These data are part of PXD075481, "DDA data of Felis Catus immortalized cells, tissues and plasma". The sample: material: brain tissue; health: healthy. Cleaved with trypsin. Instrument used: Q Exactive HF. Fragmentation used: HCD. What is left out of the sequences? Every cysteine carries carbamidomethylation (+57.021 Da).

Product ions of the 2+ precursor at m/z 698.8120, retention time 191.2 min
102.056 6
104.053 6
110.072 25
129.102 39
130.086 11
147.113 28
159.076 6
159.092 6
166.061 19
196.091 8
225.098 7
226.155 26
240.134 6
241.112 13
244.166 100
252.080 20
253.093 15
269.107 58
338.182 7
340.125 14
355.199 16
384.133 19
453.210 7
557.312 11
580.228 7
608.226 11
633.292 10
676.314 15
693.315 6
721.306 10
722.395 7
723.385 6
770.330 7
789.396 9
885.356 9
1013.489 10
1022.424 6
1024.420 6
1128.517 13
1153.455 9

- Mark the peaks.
  102.06 = imm(E), 104.05 = imm(M), 110.07 = imm(H), 129.10 = y1-H2O, 130.09 = y1-NH3, 147.11 = y1, 225.10 = internal SH, 226.16 = y2-H2O, 241.11 = a2, 244.17 = y2, 253.09 = internal HD, 269.11 = b2, 338.18 = internal SHL, 340.13 = internal HDS, 355.20 = y3-H2O, 384.13 = b3, 453.21 = internal DSHL, 580.23 = a5, 608.23 = b5, 633.29 = y11^2, 676.31 = y6, 693.32 = a6, 721.31 = b6, 789.40 = y7, 1013.49 = y9, 1024.42 = b9, 1128.52 = y10, 1153.46 = b10

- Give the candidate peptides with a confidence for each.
  MHDSHLSSEEPK
Confidence in the match: confident, 99%

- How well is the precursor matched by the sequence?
  Calculated m/z 698.8117 implies an error of +0.4 ppm.

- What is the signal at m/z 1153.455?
  The ion observed at m/z 1153.455 is b10. It represents the first 10 residues (MHDSHLSSEE), charge 1+.

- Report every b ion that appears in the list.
  b2, b3, b5, b6, b9 and b10.

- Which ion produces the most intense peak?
  That peak, m/z 244.166, is y2: the last 2 residues (PK), charge 1+.